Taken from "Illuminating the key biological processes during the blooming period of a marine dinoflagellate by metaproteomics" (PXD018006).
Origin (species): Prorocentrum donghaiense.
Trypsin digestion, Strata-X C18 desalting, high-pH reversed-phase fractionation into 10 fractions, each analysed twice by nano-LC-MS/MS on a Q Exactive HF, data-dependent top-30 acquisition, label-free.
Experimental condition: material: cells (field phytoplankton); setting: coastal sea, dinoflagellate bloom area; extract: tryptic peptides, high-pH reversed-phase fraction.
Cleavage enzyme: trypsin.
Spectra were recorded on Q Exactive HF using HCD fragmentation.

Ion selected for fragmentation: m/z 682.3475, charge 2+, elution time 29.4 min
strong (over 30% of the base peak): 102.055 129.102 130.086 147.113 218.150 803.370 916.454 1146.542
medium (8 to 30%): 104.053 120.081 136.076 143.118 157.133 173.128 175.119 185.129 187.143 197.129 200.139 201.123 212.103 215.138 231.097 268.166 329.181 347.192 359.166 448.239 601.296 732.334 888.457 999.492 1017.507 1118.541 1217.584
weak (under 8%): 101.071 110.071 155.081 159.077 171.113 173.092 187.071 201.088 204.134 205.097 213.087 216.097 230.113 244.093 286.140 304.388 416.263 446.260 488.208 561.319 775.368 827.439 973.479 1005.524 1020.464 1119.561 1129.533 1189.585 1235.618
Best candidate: RSDELMALTEAK [near certain, 99%]
PTMs: none
Formula: C56H98N16O21S
Theoretical neutral mass: 1362.6813 Da
Mass error: -0.6 ppm
Cleavages seen: 9 of 11
Neutral mass: 1362.680 Da
Peaks accounted for: y1 (147.113); y2 (218.150); y3 (347.192); y4 (448.239); y5 (561.319); y9 (1005.524); b3 (359.166); b4 (488.208); b5 (601.296); b6 (732.334); b7 (803.370); b8 (916.454); b9 (1017.507); b10 (1146.542); b11 (1217.584); y1-H2O (129.102); y1-NH3 (130.086); y2-H2O (200.139); y2-NH3 (201.123); y3-H2O (329.181); y11-H2O (1189.585); b9-H2O (999.492); a8 (888.457); a10 (1118.541); int. AL-CO (157.133); int. EA-CO (173.092); int. AL (185.129); int. LT-CO (187.143); int. LT-H2O (197.129); int. EA (201.088); int. TE-H2O (213.087); int. LT (215.138); int. TE (231.097); immonium E (102.055); immonium M (104.053)